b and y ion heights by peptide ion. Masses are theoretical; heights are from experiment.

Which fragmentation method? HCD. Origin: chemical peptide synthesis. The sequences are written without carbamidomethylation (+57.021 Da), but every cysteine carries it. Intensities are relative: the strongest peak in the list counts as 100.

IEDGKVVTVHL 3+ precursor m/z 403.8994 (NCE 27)
132.10,7 [y1]
243.13,30 [b2]
269.16,100 [y2]
272.14,2 [b5²⁺]
284.68,3 [y5²⁺]
321.68,2 [b6²⁺]
358.16,5 [b3]
368.23,13 [y3]
398.26,7 [y7²⁺]
415.18,2 [b4]
426.77,34 [y8²⁺]
469.28,49 [y4]
484.28,61 [y9²⁺]
539.80,73 [b10²⁺]
543.28,6 [b5]
548.80,96 [y10²⁺]
568.35,59 [y5]
642.35,7 [b6]
667.41,43 [y6]
795.51,1 [y7]
842.46,2 [b8]
852.53,4 [y8]
941.53,1 [b9]

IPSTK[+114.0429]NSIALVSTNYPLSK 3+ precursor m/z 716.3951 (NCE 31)
147.11,5 [y1]
211.14,5 [b2]
234.14,10 [y2]
298.18,3 [b3]
444.28,45 [y4]
478.26,5 [b8²⁺]
504.77,11 [y9²⁺]
513.78,19 [b9²⁺]
561.31,8 [y10²⁺]
570.32,12 [b10²⁺]
607.34,12 [y5]
641.36,4 [b5]
721.39,13 [y6]
755.40,5 [b6]
822.44,25 [y7]
842.44,11 [b7]
909.47,100 [y8]
955.52,10 [b8]
1008.54,44 [y9]
1017.55,4 [y18²⁺]
1026.56,26 [b9]
1121.62,14 [y10]
1139.64,12 [b10]
1192.66,15 [y11]

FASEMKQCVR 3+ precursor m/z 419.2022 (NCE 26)
175.12,12 [y1]
219.11,17 [b2]
274.19,1 [y2]
345.69,9 [y5²⁺]
411.21,31 [y6²⁺]
434.22,12 [y3]
475.73,10 [y7²⁺]
519.25,100 [y8²⁺]
554.77,86 [y9²⁺]
562.28,37 [y4]
690.37,22 [y5]
821.41,14 [y6]
950.45,3 [y7]

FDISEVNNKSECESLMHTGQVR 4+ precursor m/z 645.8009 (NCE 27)
175.12,4 [y1]
263.10,37 [b2]
349.19,9 [y6²⁺]
376.19,4 [b3]
414.71,3 [y7²⁺]
459.27,6 [y4]
560.32,11 [y5]
579.29,4 [y10²⁺]
592.61,6 [y15³⁺]
630.62,15 [y16³⁺]
659.31,6 [y11²⁺]
663.65,27 [y17³⁺]
697.37,13 [y6]
706.66,19 [y18³⁺]
735.67,100 [y19³⁺]
767.34,16 [y13²⁺]
773.37,71 [y20³⁺]
811.71,31 [y21³⁺]
828.41,10 [y7]
831.39,9 [y14²⁺]
888.41,7 [y15²⁺]
945.43,10 [y16²⁺]
994.97,4 [y17²⁺]
1059.49,3 [y18²⁺]
1103.00,6 [y19²⁺]

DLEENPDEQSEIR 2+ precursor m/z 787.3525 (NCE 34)
175.12,14 [y1]
229.12,49 [b2]
288.20,18 [y2]
358.16,25 [b3]
417.25,5 [y3]
487.23,22 [y8²⁺]
504.28,15 [y4]
544.25,2 [y9²⁺]
601.25,2 [b5]
632.34,16 [y5]
761.38,25 [y6]
876.41,12 [y7]
973.46,100 [y8]
1087.50,26 [y9]
1216.54,13 [y10]
1345.59,3 [y11]

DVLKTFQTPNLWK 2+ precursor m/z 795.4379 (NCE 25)
147.11,21 [y1]
215.10,48 [b2]
328.19,36 [b3]
333.19,51 [y2]
446.28,8 [y3]
456.28,18 [b4]
557.33,33 [b5]
560.32,2 [y4]
572.80,6 [b10²⁺]
629.35,15 [b11²⁺]
631.85,85 [y10²⁺]
657.37,59 [y5]
688.39,89 [y11²⁺]
704.40,14 [b6]
722.39,11 [b12²⁺]
737.92,32 [y12²⁺]
758.42,43 [y6]
832.46,21 [b7]
886.48,27 [y7]
933.50,18 [b8]
1033.55,53 [y8]
1134.59,100 [y9]
1144.60,9 [b10]
1257.68,19 [b11]
1262.69,18 [y10]
1375.77,4 [y11]
1443.76,4 [b12]

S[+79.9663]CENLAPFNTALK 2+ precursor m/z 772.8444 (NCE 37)
147.11,14 [y1]
260.20,12 [y2]
328.04,7 [b2]
331.23,10 [y3]
432.28,12 [y4]
457.08,3 [b3]
546.32,16 [y5]
684.21,5 [b5]
693.39,7 [y6]
790.45,100 [y7]
861.48,49 [y8]
974.57,12 [y9]
1088.61,13 [y10]

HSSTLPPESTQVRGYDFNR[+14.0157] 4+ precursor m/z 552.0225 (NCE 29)
189.13,3 [y1]
225.10,5 [b2]
312.16,4 [b6²⁺]
413.18,9 [b4]
450.25,6 [y3]
526.26,47 [b5]
528.26,15 [y13³⁺]
560.61,88 [y14³⁺]
584.80,4 [y9²⁺]
635.32,4 [y10²⁺]
678.84,21 [y11²⁺]
743.36,14 [y12²⁺]
791.88,100 [y13²⁺]
840.41,15 [y14²⁺]

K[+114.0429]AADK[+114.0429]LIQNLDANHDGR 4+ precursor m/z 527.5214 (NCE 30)
175.12,5 [y1]
232.14,49 [y2]
242.62,10 [y4²⁺]
299.64,5 [y5²⁺]
314.18,21 [b2]
335.16,27 [y6²⁺]
347.17,20 [y3]
371.70,8 [b5²⁺]
380.51,7 [y10³⁺]
385.22,18 [b3]
392.67,27 [y7²⁺]
418.21,10 [y11³⁺]
428.24,32 [b6²⁺]
449.21,30 [y8²⁺]
480.26,3 [b11³⁺]
484.23,27 [y4]
500.25,18 [b4]
506.23,74 [y9²⁺]
536.61,7 [y13³⁺]
548.81,7 [b8²⁺]
570.26,100 [y10²⁺]
574.96,6 [y14³⁺]
598.27,23 [y5]
598.63,10 [y15³⁺]
605.83,3 [b9²⁺]
622.31,7 [y16³⁺]
626.81,93 [y11²⁺]
669.31,35 [y6]
683.35,23 [y12²⁺]
742.38,25 [b5]
784.33,52 [y7]
855.47,46 [b6]
897.42,19 [y8]
968.55,6 [b7]
1011.46,22 [y9]

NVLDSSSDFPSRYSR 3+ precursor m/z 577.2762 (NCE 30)
175.12,2 [y1]
214.12,16 [b2]
327.20,3 [b3]
383.20,1 [y6²⁺]
456.74,25 [y7²⁺]
557.77,2 [y9²⁺]
601.28,5 [y10²⁺]
644.80,35 [y11²⁺]
702.31,42 [y12²⁺]
703.33,4 [b7]
758.85,100 [y13²⁺]
808.39,1 [y14²⁺]

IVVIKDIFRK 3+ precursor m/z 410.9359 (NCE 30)
147.11,9 [y1]
213.16,46 [b2]
282.19,5 [y4²⁺]
303.21,7 [y2]
312.23,6 [b3]
339.70,7 [y5²⁺]
403.75,84 [y6²⁺]
450.28,19 [y3]
460.29,65 [y7²⁺]
509.82,93 [y8²⁺]
559.36,81 [y9²⁺]
563.37,34 [y4]
668.43,2 [b6]
678.39,100 [y5]
806.49,84 [y6]
919.57,24 [y7]
1018.64,6 [y8]

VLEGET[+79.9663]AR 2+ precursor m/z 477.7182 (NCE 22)
175.12,2 [y1]
213.16,67 [b2]
246.16,7 [y2]
342.20,10 [b3]
371.64,9 [y6²⁺]
399.22,1 [b4]
427.17,2 [y3]
428.18,23 [y7²⁺]
528.27,1 [b5]
556.21,3 [y4]
613.23,44 [y5]
742.28,100 [y6]
855.36,18 [y7]

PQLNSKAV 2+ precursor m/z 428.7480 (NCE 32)
118.09,68 [y1]
189.12,35 [y2]
226.12,100 [b2]
317.22,14 [y3]
334.69,4 [b6²⁺]
339.20,24 [b3]
370.21,21 [b7²⁺]
404.25,13 [y4]
453.25,18 [b4]
518.29,16 [y5]
540.28,18 [b5]
631.38,26 [y6]
668.37,11 [b6]